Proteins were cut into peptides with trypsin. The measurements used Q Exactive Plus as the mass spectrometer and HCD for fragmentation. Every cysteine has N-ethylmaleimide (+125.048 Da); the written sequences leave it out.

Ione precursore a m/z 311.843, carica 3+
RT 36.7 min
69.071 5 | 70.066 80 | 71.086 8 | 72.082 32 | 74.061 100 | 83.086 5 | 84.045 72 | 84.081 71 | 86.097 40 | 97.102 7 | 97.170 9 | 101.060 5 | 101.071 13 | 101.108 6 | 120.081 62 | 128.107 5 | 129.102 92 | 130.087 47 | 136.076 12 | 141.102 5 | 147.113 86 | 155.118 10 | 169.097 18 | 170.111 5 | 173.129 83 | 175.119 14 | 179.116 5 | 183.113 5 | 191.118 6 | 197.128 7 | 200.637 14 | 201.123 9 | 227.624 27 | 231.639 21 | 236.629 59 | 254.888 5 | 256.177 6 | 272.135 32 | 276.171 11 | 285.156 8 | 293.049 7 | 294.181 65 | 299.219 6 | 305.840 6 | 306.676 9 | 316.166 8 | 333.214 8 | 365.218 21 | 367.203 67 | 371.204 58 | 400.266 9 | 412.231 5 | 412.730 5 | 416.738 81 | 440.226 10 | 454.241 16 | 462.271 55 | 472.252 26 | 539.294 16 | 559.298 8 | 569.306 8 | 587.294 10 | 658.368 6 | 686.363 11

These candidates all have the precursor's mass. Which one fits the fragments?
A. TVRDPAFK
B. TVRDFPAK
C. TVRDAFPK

Answer: A
Matched b and y fragment ions: 15 for A, 10 for B and 10 for C.

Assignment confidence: 0.99
Fragment assignments:
* 70.07 = immonium P
* 72.08 = immonium V
* 74.06 = y1^2
* 84.08 = immonium K-NH3
* 101.11 = immonium K
* 120.08 = immonium F
* 129.10 = y1-H2O
* 130.09 = y1-NH3
* 141.10 = internal-PA-CO
* 147.11 = y1
* 169.10 = internal-PA
* 170.11 = b3-H2O^2
* 173.13 = a2
* 179.12 = b3^2
* 183.11 = y3^2
* 201.12 = b2
* 227.62 = b4-H2O^2
* 231.64 = y4^2
* 236.63 = b4^2
* 256.18 = internal-VR
* 272.14 = internal-RD
* 276.17 = y2-H2O
* 285.16 = b5^2
* 294.18 = y2
* 305.84 = p-H2O^3
* 316.17 = internal-PAF
* 365.22 = y3
* 367.20 = y6^2
* 371.20 = internal-VRD
* 416.74 = y7^2
* 440.23 = internal-RDPA
* 454.24 = b4-H2O
* 462.27 = y4
* 472.25 = b4
* 569.31 = b5